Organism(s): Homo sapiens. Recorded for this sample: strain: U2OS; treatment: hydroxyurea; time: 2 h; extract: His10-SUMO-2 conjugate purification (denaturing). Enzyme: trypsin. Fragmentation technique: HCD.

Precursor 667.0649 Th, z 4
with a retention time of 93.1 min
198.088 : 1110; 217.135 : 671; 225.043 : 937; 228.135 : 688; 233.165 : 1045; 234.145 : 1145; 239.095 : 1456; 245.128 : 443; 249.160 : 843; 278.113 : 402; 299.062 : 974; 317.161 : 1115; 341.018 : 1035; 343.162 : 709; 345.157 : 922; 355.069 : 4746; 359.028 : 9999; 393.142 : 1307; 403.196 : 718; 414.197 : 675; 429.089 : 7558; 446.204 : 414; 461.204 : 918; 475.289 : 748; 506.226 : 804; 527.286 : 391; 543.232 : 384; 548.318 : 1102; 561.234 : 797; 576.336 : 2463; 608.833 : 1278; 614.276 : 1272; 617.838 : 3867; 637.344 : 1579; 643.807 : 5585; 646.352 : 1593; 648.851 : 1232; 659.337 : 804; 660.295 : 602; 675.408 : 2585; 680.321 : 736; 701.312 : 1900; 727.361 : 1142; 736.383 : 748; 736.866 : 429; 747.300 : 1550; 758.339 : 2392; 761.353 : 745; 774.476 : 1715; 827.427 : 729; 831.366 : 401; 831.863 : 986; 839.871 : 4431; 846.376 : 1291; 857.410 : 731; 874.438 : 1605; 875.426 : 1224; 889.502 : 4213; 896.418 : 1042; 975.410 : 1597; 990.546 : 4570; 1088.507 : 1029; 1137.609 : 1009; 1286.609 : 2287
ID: INDLEAAFIYNDPTLEVC(cam)HSESK - firm, 99%
PTMs: carbamidomethylation on C18; Monoisotopic mass: 2664.2377 Da; Precursor error: -2.7 ppm; Bond coverage: 13 of 22; From protein: Transcription initiation factor TFIID subunit 2 (TAF2, Q6P1X5); Location: 77-99; Taxon: Homo sapiens; Observed mass: 2664.230 Da; Residues whose order the peaks leave open: I1-N2, L4-A7, P13-T14, C18-E21, S22-K23
Fragment ions:
228.135 b2
234.145 y2
343.162 b3
393.142 YND internal
506.226 IYND internal
643.807 y11^2
701.312 y12^2
727.361 b7
747.300 y6
758.339 y13^2
831.366 y14-NH3^2
839.871 y14^2
846.376 y7
857.410 b8-NH3
874.438 b8
896.418 y15^2
975.410 y8
1088.507 y9
1286.609 y11